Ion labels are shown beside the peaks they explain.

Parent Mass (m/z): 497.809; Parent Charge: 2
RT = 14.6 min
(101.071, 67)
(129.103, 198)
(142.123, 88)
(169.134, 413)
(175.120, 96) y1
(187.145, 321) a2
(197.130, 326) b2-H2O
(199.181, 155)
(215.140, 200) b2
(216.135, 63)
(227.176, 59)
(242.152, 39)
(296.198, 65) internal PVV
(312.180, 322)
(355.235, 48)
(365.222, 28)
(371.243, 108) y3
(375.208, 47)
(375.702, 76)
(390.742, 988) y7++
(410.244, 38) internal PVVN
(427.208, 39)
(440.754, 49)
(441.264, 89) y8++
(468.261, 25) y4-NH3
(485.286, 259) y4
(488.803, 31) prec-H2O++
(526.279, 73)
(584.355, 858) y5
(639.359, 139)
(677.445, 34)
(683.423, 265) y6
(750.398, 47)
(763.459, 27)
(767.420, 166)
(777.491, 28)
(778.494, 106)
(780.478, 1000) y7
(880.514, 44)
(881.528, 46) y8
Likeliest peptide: ITPVVNPVR
Confidence: 0.99
Competing matches: none close
Modifications: none
Bonds covered: 7 of 8
Protein match: Peptidase T (pepT, A0A8S0WWP2)
Protein positions: 346-354
Taxon: Acididesulfobacillus acetoxydans
Observed mass: 993.603 Da
Residues the ladder does not order: P7-V8

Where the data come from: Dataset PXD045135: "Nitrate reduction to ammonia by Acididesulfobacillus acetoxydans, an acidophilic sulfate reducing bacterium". Organism: Acididesulfobacillus acetoxydans. Sample conditions: strain: DSM 29876; material: cells; medium: anoxic basal medium with glycerol and yeast extract; time: mid-exponential phase; treatment: nitrate as electron acceptor (20 mM nitrate). Digestion enzyme: trypsin. Recorded with HCD fragmentation (instrument: Orbitrap Exploris 480).